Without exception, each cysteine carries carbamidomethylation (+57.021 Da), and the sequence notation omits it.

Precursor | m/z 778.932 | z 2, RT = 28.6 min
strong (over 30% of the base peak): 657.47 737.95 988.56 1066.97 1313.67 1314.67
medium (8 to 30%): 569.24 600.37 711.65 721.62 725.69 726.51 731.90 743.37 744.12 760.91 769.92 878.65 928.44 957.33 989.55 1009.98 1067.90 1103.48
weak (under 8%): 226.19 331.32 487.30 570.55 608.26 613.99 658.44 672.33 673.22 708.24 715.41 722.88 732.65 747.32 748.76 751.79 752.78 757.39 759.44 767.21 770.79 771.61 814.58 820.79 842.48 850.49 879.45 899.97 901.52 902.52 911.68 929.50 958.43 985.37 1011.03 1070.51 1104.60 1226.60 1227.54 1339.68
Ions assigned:
mz,ion
331.32,y3 +IAK
487.30,y5 +GV
600.37,y6 +L
715.41,y7 +D
901.52,y9 +SV
988.56,y10 +S
1103.48,y11 +D
1313.67,y13 +PL
657.47,y13++
721.62,y14++ +K
569.24,b5
743.37,b7 +SS
842.48,b8 +V
957.33,b9 +D
1070.51,b10 +L
1226.60,b12 +GV
1339.68,b13 +I
226.19,b2-H2O
769.92,precursor-H2O++
958.43,b9 iso1
989.55,y10 iso1
1104.60,y11 iso1
1227.54,b12 iso1
1314.67,y13 iso1
Peptide: DKPLDSSVDLGVIAK
Certainty: firm
Modifications: none; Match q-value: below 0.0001; Source protein: ATP-dependent zinc metalloprotease FtsH (ftsH, A0AAC9QTL7); Protein positions: 349-363; Stretches of unproven order: P3-L4, G11-V12, A14-K15

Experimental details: The biological material was derived from Eubacterium limosum. Conditions of this sample: strain: ATCC 8486; genome: CP019962.1; material: cells; treatment: gamma-butyrobetaine as growth substrate; dose: 50 mM; medium: defined anaerobic low salt medium. Cleavage enzyme: trypsin. The measurements were made on Orbitrap Fusion. Fragments were measured at unit resolution, so match them within 0.5 m/z.